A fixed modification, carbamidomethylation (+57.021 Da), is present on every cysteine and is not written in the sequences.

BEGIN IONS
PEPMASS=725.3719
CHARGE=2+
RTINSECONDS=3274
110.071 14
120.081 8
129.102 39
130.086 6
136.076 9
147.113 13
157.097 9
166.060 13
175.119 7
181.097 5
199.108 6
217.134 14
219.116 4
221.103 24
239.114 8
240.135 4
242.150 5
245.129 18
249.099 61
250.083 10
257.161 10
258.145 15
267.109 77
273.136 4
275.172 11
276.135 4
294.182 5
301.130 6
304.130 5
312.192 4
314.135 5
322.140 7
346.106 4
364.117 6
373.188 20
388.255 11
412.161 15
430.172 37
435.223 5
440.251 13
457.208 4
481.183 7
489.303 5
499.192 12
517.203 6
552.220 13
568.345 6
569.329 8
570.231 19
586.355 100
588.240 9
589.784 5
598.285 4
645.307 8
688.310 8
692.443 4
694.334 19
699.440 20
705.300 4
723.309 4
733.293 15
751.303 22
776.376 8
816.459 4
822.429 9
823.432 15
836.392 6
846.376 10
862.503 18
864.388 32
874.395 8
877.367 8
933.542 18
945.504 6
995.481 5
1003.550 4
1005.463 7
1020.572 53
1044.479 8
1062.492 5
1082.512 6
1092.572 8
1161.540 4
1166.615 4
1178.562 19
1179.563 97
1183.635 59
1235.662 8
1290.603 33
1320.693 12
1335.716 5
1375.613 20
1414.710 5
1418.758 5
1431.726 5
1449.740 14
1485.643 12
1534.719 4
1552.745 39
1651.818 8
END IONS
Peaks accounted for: 110.071 imm H | 129.102 y1-H2O | 130.086 y1-NH3 | 136.076 imm Y | 147.113 y1 | 181.097 int PT-H2O | 199.108 int PT | 239.114 a2 | 242.150 int LQ | 249.099 b2-H2O | 257.161 y2-H2O | 258.145 y2-NH3 | 267.109 b2 | 273.136 int HY-CO | 275.172 y2 | 294.182 int LPT-H2O | 301.130 int HY | 304.130 int YSA-H2O | 312.192 int LPT | 322.140 int YSA | 388.255 y3 | 412.161 b3-H2O | 430.172 b3 | 435.223 int SAYL | 440.251 int PTLQ | 489.303 y4 | 499.192 b4-H2O | 517.203 b4 | 568.345 y5-H2O | 569.329 y5-NH3 | 570.231 b5-H2O | 586.355 y5 | 588.240 b5 | 699.440 y6 | 723.309 a6 | 733.293 b6-H2O | 751.303 b6 | 836.392 a7 | 846.376 b7-H2O | 862.503 y7 | 864.388 b7 | 933.542 y8 | 1003.550 y9-NH3 | 1020.572 y9 | 1044.479 b9-H2O | 1062.492 b9 | 1166.615 y10-NH3 | 1183.635 y10 | 1320.693 y11 | 1449.740 precursor
Best candidate: EHYSAYLPTLQK, 99%
Elemental formula: C67H100N16O20; Precursor mass error: -0.5 ppm; Bond coverage: 11 of 11

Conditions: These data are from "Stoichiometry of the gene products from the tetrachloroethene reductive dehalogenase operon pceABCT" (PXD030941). Proteolytic enzyme: trypsin. For these measurements the instrument was Orbitrap Exploris 480.